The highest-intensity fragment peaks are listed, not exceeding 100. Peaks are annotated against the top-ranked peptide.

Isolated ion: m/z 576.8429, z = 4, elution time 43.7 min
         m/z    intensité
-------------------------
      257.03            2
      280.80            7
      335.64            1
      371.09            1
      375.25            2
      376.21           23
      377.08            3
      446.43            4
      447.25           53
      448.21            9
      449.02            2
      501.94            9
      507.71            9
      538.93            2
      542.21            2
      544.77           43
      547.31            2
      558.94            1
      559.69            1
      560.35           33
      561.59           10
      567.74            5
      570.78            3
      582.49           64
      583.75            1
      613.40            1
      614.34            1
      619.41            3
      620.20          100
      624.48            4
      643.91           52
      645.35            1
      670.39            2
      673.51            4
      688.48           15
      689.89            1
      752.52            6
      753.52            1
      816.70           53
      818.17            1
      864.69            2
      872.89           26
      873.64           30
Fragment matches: 376.21 = y1; 447.25 = y2; 560.35 = y3; 280.80 = y3++; 673.51 = y4; 567.74 = b8++; 624.48 = b9++; 688.48 = b10++; 752.52 = b11++; 816.70 = b12++; 872.89 = b13++; 542.21 = y3-H2O; 377.08 = y1 M+1; 448.21 = y2 M+1
Candidate: (tmt)-LQQAAQQHIQQQLLAK(tmt) (0.99)
Elemental formula: C96[13C]8H176N28[15N]2O28
Mass error: -2.4 ppm
Matched intensity: 41%
Bonds covered: 8 of 15
Source protein: G patch domain-containing protein 8 (GPATCH8, Q9UKJ3)
Taxon: Homo sapiens
Observed mass: 2303.342 Da

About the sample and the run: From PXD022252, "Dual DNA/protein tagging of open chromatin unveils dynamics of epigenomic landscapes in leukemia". This sample is of Homo sapiens origin. Proteins were digested with trypsin. MS/MS on LTQ Orbitrap, fragmentation by CID. Fragment tolerance: 0.5 m/z.